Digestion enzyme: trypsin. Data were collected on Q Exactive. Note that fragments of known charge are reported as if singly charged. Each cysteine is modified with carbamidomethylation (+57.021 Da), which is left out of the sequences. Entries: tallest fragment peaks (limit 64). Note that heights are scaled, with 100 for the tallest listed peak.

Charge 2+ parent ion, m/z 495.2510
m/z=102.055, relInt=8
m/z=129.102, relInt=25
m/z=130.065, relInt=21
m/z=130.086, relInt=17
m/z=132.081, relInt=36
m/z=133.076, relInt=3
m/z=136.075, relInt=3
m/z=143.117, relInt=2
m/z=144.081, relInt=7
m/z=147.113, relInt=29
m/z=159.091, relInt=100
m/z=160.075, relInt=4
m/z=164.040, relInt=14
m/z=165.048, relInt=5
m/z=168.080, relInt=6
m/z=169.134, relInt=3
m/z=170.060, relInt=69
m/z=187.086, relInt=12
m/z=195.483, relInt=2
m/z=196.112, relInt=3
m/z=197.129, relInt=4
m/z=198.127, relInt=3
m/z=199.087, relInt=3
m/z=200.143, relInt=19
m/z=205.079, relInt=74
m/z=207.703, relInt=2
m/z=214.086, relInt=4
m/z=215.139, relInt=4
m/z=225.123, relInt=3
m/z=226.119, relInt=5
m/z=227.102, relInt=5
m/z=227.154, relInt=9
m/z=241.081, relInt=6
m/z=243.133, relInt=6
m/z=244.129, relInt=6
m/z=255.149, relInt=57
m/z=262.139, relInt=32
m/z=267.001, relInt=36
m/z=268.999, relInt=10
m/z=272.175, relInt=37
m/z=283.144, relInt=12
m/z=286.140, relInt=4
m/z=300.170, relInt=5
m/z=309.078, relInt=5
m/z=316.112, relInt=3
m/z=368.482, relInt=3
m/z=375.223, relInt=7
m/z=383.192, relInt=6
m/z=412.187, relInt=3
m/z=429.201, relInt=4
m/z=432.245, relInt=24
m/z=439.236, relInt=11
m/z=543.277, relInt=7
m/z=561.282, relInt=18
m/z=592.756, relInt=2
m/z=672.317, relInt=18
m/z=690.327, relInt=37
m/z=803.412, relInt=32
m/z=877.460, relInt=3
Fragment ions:
* 147.113 = y1 +K
* 262.139 = y2 +D
* 375.223 = y3 +L
* 432.245 = y4 +G
* 561.282 = y5 +E
* 690.327 = y6 +E
* 803.412 = y7 +L
* 300.170 = b2 +WL
* 129.102 = y1-H2O
* 130.086 = y1-NH3
* 244.129 = y2-H2O
* 543.277 = y5-H2O
* 672.317 = y6-H2O
* 272.175 = a2
* 215.139 = LE-CO internal
* 225.123 = LE-H2O internal
* 243.133 = LE internal
* 286.140 = GLD internal
* 316.112 = EEG internal
* 102.055 = immonium E
* 159.091 = immonium W
Candidates, best first:
1. WLEEGLDK, 0.99
Modifications: none | Theoretical neutral mass: 988.4866 Da | Error: +0.9 ppm | Explained intensity: 47% | Backbone bonds with an ion: 7 of 7 | Residues the ladder does not order: none